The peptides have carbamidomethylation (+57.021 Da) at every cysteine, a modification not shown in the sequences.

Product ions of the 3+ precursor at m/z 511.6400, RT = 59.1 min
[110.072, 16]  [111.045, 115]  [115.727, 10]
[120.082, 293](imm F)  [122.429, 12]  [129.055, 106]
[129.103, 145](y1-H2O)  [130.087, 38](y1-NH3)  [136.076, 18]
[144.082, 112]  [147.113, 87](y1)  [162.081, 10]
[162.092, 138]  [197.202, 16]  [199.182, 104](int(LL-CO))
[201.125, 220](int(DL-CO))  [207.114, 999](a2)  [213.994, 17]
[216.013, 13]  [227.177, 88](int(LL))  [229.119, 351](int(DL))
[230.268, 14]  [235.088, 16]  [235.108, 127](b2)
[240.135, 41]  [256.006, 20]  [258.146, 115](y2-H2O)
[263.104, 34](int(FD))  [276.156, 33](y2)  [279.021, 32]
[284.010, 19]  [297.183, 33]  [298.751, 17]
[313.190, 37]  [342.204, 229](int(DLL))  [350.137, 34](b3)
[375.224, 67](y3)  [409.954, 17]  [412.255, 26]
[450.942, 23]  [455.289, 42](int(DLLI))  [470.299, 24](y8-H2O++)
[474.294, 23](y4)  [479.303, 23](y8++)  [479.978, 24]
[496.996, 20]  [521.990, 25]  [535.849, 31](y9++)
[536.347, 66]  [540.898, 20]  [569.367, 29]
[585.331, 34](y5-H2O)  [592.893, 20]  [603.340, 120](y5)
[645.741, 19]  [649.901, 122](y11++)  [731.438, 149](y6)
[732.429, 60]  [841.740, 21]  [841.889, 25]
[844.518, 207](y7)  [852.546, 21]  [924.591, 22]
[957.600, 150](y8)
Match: SFDLLILKEVVQ(deam)K (confidence 99%)
Formula: C72H121N15O21 | Residues whose order the peaks leave open: S1-F2

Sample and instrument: The sample originates from Homo sapiens. The digestion used trypsin. Note that fragmentation was by HCD.